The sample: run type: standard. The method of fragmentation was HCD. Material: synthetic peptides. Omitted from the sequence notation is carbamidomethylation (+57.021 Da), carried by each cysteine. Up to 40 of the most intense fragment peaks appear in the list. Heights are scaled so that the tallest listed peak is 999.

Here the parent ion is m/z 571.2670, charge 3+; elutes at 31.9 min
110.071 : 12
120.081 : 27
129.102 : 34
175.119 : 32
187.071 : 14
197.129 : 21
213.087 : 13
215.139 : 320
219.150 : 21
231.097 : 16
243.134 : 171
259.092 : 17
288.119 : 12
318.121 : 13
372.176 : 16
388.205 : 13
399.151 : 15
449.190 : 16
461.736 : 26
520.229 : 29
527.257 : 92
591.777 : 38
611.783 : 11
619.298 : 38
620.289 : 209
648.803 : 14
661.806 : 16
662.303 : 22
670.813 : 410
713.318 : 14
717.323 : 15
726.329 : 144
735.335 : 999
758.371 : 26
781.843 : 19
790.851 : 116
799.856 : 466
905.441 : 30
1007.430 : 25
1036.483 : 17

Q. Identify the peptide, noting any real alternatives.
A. LEETGEMFRVANCR
P(correct): 0.99

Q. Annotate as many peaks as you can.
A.
immonium F	120.081
y1	175.119
int. GE	187.071
int. ET-H2O	213.087
a2	215.139
int. ET	231.097
b2	243.134
int. EE	259.092
int. ETG	288.119
y2-NH3	318.121
b3	372.176
y6²⁺	388.205
y3	449.190
y7²⁺	461.736
y4	520.229
y8²⁺	527.257
y9²⁺	591.777
y5	619.298
y10²⁺	620.289
y11-H2O²⁺	661.806
y11-NH3²⁺	662.303
y11²⁺	670.813
y12-H2O²⁺	726.329
y12²⁺	735.335
y6-NH3	758.371
y13-H2O²⁺	790.851
y13²⁺	799.856
y7-NH3	905.441
y8-NH3	1036.483